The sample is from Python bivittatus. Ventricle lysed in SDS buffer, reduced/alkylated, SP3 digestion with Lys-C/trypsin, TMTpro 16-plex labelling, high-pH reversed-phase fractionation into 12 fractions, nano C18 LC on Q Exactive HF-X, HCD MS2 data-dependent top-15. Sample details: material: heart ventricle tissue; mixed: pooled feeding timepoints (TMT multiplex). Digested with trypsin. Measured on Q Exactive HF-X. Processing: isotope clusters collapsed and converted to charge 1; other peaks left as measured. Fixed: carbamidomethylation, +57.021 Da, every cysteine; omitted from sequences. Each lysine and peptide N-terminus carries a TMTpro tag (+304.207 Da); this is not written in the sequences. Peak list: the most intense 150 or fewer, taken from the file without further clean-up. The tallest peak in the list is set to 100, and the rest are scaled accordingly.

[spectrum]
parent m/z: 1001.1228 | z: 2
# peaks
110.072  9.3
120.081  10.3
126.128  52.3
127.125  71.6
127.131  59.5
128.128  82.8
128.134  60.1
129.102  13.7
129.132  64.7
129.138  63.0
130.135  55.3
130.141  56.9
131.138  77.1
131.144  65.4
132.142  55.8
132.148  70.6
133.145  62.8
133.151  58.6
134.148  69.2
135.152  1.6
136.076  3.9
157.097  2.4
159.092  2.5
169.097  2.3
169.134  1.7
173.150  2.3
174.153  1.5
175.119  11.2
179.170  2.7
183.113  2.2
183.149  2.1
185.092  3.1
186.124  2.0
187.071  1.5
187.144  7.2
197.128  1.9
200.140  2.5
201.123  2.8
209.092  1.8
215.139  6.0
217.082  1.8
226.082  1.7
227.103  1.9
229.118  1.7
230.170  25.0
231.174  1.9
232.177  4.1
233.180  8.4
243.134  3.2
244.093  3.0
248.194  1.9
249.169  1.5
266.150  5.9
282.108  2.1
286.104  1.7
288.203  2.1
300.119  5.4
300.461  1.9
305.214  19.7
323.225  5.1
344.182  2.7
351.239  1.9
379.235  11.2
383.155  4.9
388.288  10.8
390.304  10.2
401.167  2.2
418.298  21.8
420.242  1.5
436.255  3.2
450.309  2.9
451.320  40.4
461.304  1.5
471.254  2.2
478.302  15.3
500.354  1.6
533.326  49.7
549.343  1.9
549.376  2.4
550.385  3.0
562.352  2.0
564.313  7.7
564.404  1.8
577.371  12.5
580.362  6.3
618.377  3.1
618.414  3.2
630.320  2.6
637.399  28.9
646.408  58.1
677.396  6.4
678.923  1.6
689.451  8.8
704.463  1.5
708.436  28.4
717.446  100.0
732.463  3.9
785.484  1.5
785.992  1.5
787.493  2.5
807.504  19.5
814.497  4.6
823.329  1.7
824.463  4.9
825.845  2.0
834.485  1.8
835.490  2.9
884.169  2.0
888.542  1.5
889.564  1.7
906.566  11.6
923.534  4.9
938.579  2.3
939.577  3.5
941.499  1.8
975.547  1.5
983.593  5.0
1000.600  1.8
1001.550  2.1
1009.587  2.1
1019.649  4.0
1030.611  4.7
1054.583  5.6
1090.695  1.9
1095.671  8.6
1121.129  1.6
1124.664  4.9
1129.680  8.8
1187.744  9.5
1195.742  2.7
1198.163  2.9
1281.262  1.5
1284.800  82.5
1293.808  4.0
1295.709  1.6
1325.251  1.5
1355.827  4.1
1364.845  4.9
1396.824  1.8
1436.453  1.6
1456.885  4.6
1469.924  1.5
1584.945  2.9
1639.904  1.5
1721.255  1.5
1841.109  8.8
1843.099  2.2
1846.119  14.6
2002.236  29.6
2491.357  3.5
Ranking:
  IDLAPPALVVAWK, high
Molecular formula: C84[13C]14H159N17[15N]4O22; Monoisotopic mass: 2000.2320 Da; Explained intensity: 80%; Bond coverage: 12 of 12; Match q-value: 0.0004; Protein: Guanine nucleotide-binding protein-like 1 (LOC103067051, A0A9F3QVH5); Organism: Python bivittatus; Order not fixed by the main ion series: none
Assigned peaks:
- y1, 451.320
- y2, 637.399
- y3, 708.436
- y4, 807.504
- y5, 906.566
- y6, 1019.649
- y7, 1090.695
- y8, 1187.744
- y9, 1284.800
- y10, 1355.827
- b1, 418.298
- b2, 533.326
- b3, 646.408
- b4, 717.446
- b5, 814.497
- b8, 1095.671
- b10, 1293.808
- b11, 1364.845
- a1, 390.304
- a3, 618.414
- a4, 689.451
- internal AP, 169.097
- internal DL-CO, 201.123
- internal DL, 229.118
- internal APP, 266.150
- internal LAPP, 379.235
- internal PPALV, 478.302
- internal PPALVV, 577.371
- imm. W, 159.092
- intact tag, 305.214
- tag reporter, 126.128
- tag reporter, 127.125
- tag reporter, 127.131
- tag reporter, 128.128
- tag reporter, 128.134
- tag reporter, 129.132
- tag reporter, 129.138
- tag reporter, 130.135
- tag reporter, 130.141
- tag reporter, 131.138
- tag reporter, 131.144
- tag reporter, 132.142
- tag reporter, 132.148
- tag reporter, 133.145
- tag reporter, 133.151
- tag reporter, 134.148
- tag reporter, 135.152